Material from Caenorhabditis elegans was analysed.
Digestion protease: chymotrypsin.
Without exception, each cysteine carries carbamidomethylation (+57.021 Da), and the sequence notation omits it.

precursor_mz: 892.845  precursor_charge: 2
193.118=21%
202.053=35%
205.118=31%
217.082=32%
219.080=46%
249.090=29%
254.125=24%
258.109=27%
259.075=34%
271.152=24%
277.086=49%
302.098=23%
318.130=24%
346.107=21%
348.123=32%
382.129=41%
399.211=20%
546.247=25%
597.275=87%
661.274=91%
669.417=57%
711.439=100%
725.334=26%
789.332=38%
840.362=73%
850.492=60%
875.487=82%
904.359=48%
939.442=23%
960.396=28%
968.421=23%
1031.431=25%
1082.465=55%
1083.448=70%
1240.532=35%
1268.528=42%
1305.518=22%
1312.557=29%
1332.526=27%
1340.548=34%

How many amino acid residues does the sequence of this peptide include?
Length: 16 residues.

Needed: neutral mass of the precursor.
Taking the proton mass 1.00728 off the m/z and then multiplying by 2 gives 1783.675 Da.

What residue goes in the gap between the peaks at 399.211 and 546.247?
With a residue mass of 147.035, methionine (M) with oxidation matches the gap of 147.036.

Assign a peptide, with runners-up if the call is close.
NRQM[Oxidation]DQNGADGEAM[Oxidation]ES
Confidence: secure
Other possibilities: none

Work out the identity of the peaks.
382.129 -> y3, 271.152 -> b2, 399.211 -> b3, 546.247 -> b4, 661.274 -> b5, 789.332 -> b6, 960.396 -> b8, 1031.431 -> b9, 1332.526 -> b12, 217.082 -> y2-18, 318.130 -> y3-64, 254.125 -> b2-17, 597.275 -> b5-64, 725.334 -> b6-64, 1082.465 -> b10-64, 1268.528 -> b12-64, 258.109 -> internal GEA, 302.098 -> internal DGE, 348.123 -> internal EAM[Oxidation]

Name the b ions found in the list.
b2, b3, b4, b5, b6, b8, b9 and b12.

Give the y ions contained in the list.
y3.

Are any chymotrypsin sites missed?
The peptide contains none.

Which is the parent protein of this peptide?
Probable U2 small nuclear ribonucleoprotein A' (mog-2, Q9BLB6), residues 238 to 253.